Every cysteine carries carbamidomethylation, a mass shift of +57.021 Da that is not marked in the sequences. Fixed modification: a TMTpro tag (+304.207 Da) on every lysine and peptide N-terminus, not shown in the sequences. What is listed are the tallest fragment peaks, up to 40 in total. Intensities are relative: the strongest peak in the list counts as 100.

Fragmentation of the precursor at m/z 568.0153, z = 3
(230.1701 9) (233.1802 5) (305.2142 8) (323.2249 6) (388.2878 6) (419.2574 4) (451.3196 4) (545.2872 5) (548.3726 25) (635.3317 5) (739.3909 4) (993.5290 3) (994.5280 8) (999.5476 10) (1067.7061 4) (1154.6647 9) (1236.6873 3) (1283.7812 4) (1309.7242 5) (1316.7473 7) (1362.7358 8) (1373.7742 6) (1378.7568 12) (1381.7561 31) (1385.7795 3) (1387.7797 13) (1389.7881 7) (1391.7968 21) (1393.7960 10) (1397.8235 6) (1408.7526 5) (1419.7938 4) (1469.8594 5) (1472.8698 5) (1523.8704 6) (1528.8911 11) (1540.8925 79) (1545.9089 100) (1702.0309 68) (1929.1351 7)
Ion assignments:
451.3196	y1 +K
548.3726	y2 +P
1067.7061	y4 +SK
1283.7812	y6 +SE
419.2574	b1 +N
635.3317	b3 +SE
1154.6647	b5 +SK
1702.0309	precursor
305.2142	intact tag
Leading candidate: NSESKPK
Estimated probability: 90%
Calculated monoisotopic mass: 1701.0243 Da
Precursor mass error: -0.1 ppm
Intensity explained: 24%
Bonds covered: 4 of 6
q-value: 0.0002
Protein's organism: Rattus norvegicus
Observed mass: 1701.024 Da
Stretches of unproven order: S2-E3, S4-K5

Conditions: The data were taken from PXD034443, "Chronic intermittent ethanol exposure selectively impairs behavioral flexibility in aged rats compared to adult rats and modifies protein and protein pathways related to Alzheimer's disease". The sample comes from Rattus norvegicus. Sample details: material: hippocampus; time: young adult (8 weeks old at start); tmt mix: ethanol gavage and water gavage rats; fraction: 8. The enzyme used for digestion was trypsin. The instrument used was Q Exactive HF.